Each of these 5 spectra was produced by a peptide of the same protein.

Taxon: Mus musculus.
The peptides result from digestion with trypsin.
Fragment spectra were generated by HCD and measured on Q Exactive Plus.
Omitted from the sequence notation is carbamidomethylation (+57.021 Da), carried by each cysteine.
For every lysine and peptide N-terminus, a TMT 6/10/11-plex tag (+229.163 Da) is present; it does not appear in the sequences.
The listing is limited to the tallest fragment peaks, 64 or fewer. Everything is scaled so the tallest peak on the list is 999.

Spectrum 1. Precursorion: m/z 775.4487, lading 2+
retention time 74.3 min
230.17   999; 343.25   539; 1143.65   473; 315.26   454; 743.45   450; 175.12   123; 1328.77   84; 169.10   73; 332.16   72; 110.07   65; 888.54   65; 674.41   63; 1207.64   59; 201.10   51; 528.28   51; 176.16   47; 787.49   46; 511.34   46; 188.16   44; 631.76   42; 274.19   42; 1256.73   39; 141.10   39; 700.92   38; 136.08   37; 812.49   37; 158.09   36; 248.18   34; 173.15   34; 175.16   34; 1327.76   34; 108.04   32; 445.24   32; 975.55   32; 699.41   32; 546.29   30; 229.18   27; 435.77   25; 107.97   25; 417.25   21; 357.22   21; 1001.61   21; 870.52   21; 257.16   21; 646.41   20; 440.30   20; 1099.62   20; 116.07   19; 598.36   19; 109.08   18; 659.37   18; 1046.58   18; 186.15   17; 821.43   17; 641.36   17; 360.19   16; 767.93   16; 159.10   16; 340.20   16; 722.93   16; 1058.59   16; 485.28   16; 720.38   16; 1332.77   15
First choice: LPAYLTIQM[Oxidation]VR
Assignment confidence: near certain, 99%
Lower-ranked matches: none
Matched peaks:
intact tag	230.17
b1	343.25
y10-64	1143.65
a1	315.26
parent-64^2	743.45
y1	175.12
PAY internal	332.16
b6	888.54
b4	674.41
y10	1207.64
b5	787.49
b3	511.34
y2	274.19
immonium Y	136.08
y7-64	812.49
y1-17	158.09
PAYL internal	445.24
y8-64	975.55
y6-64	699.41
PAYLT internal	546.29
y3-64	357.22
b7	1001.61
b6-18	870.52
y2-17	257.16
a4	646.41
b2	440.30
y5-64	598.36
PAYLTI internal	659.37
y4-64	485.28

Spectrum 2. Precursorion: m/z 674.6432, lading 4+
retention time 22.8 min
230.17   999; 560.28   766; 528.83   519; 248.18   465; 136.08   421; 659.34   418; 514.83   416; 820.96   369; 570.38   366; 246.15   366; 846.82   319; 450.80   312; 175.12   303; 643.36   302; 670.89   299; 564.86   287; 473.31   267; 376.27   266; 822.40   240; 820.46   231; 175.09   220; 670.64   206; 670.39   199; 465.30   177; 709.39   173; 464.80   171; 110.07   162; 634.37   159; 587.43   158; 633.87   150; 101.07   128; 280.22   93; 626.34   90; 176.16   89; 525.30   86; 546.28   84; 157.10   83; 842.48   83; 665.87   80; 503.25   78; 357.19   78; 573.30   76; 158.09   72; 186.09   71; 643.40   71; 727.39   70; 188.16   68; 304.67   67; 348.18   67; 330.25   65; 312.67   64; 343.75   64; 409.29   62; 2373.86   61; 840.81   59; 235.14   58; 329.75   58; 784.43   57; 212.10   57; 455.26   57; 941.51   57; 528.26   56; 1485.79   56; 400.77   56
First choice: KVNQQPNANDKNSPPK
Assignment confidence: near certain, 99%
Lower-ranked matches: none
Matched peaks:
intact tag	230.17
b5^2	528.83
y11^2 iso1	820.96
y3	570.38
parent-17^4 iso2	670.89
y6^2	564.86
y1	376.27
y11^2	820.46
parent-17^4 iso1	670.64
parent-17^4	670.39
b4^2 iso1	465.30
b4^2	464.80
b7^2	634.37
b1	587.43
immonium Q	101.07
b2^2	343.75
b10^2	784.43
b3^2	400.77

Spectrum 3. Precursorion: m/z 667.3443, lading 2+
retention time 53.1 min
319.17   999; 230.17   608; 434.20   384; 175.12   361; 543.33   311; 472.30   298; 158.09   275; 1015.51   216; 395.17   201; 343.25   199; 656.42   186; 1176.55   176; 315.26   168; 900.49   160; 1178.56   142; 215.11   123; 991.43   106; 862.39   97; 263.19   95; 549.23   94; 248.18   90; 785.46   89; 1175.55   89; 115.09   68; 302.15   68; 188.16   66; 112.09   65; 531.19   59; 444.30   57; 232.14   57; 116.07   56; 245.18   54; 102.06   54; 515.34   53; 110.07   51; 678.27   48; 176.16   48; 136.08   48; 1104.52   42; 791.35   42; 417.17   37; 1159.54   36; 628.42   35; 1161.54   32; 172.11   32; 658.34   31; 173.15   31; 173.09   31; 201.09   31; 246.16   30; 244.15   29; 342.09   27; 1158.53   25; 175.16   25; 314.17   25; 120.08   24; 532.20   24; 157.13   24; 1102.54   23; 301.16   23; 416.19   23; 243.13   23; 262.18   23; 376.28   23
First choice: LEAIEDDSGR
Assignment confidence: near certain, 99%
Lower-ranked matches: none
Matched peaks:
y3	319.17
intact tag	230.17
y4	434.20
y1	175.12
b3	543.33
b2	472.30
y1-17	158.09
b7	1015.51
b1	343.25
b4	656.42
a1	315.26
b6	900.49
y2-17	215.11
y9	991.43
y8	862.39
y5	549.23
b5	785.46
y3-17	302.15
immonium R-17	112.09
a2	444.30
y2	232.14
immonium E	102.06
a3	515.34
y6	678.27
y7	791.35
y4-17	417.17
a4	628.42
parent-18^2	658.34
EA-28 internal	173.09
EA internal	201.09
EAI internal	314.17
y5-17	532.20
b8	1102.54
y3-18	301.16
y4-18	416.19
IE internal	243.13

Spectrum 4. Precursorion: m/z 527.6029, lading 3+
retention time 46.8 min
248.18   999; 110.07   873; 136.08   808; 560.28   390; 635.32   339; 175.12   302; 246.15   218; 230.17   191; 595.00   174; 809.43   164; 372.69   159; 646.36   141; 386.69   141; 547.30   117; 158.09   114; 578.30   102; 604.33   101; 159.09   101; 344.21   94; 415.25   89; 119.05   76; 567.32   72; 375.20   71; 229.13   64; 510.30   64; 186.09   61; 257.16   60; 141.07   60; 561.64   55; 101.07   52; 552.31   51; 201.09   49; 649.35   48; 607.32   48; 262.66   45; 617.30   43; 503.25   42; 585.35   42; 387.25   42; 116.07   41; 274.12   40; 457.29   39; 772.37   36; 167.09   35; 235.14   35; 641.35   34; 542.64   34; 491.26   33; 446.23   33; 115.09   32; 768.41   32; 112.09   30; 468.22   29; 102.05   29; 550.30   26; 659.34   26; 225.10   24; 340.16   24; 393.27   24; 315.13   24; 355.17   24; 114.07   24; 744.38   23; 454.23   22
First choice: SSSSGHYVSWVR
Assignment confidence: near certain, 99%
Lower-ranked matches: none
Matched peaks:
immonium H	110.07
immonium Y	136.08
b5	635.32
y1	175.12
intact tag	230.17
y6	809.43
y5	646.36
b6^2	386.69
y4	547.30
y1-17	158.09
b4	578.30
immonium W	159.09
y2-17	257.16
a5	607.32
b5-18	617.30
SW internal	274.12
b6	772.37
b3	491.26
immonium R-17	112.09
b7^2	468.22
a4	550.30
a6	744.38

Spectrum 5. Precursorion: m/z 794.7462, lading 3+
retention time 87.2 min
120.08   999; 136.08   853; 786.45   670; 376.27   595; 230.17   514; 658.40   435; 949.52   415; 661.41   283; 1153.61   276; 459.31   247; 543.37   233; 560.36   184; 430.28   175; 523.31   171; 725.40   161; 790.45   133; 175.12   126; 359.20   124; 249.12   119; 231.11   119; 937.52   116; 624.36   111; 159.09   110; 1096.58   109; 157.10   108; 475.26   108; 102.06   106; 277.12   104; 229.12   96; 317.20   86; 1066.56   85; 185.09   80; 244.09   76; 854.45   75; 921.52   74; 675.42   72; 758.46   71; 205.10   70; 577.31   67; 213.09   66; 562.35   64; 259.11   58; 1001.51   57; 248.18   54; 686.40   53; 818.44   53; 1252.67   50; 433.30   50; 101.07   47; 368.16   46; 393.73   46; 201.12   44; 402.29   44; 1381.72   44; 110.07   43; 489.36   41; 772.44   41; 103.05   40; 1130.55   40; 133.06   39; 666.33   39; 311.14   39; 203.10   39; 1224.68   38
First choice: SLIDQYFGVEFETTM[Oxidation]K
Assignment confidence: near certain, 99%
Lower-ranked matches: none
Matched peaks:
immonium F	120.08
immonium Y	136.08
b5	786.45
y1	376.27
intact tag	230.17
b4	658.40
b6	949.52
y4-64	661.41
b8	1153.61
y2-64	459.31
b3	543.37
y3-64	560.36
b2	430.28
y2	523.31
y4	725.40
y5-64	790.45
EF-28 internal	249.12
y6-64	937.52
y3	624.36
b7	1096.58
GV internal	157.10
immonium E	102.06
EF internal	277.12
ID internal	229.12
b1	317.20
y7-64	1066.56
TT-18 internal	185.09
DQ internal	244.09
y5	854.45
a6	921.52
a5	758.46
FG internal	205.10
EF-18 internal	259.11
y6	1001.51
b9	1252.67
immonium Q	101.07
YFG internal	368.16
ID-28 internal	201.12
a2	402.29
b10	1381.72
y7	1130.55
YF internal	311.14
TT internal	203.10
a9	1224.68

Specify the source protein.
Ubiquitin carboxyl-terminal hydrolase 14 (Usp14, Q9JMA1).

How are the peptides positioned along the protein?
LEAIEDDSGR (215-224), SLIDQYFGVEFETTMK (241-256), LPAYLTIQMVR (320-330), KVNQQPNANDKNSPPK (381-396), SSSSGHYVSWVR (429-440).

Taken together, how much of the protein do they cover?
13% coverage, from 65 of 493 residues.